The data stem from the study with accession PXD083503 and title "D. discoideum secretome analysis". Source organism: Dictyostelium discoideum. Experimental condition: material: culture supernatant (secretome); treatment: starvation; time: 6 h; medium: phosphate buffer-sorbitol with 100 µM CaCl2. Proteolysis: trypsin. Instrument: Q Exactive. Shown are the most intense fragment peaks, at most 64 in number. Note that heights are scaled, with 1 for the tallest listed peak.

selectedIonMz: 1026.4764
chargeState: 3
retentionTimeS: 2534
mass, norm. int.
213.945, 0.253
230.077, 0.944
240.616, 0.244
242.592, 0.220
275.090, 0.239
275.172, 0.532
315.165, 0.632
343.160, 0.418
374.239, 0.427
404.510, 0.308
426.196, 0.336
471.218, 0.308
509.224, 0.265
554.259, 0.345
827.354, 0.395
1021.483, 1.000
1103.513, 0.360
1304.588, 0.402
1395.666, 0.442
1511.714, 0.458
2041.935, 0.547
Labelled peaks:
275.172 → y3 +GAK
374.239 → y4 +V
1395.666 → y13
1021.483 → y19²⁺
230.077 → b3 +N(+0.98)GG
343.160 → b4 +I
471.218 → b5 +Q
554.259 → b6-H2O
315.165 → a4
Assignment: N(+0.98)GGIQTEATYPYTAVDGEC(+57.02)KFNSAQVGAK (prob. 85%); else none of these (prob. 15%)
Precursor mass error: -0.3 ppm
Share of listed intensity explained: 56%
Protein's organism: Dictyostelium discoideum
Order not shown by the fragments: N1-G3, T6-Y10, P11-D16, G17-Q25, G27-K29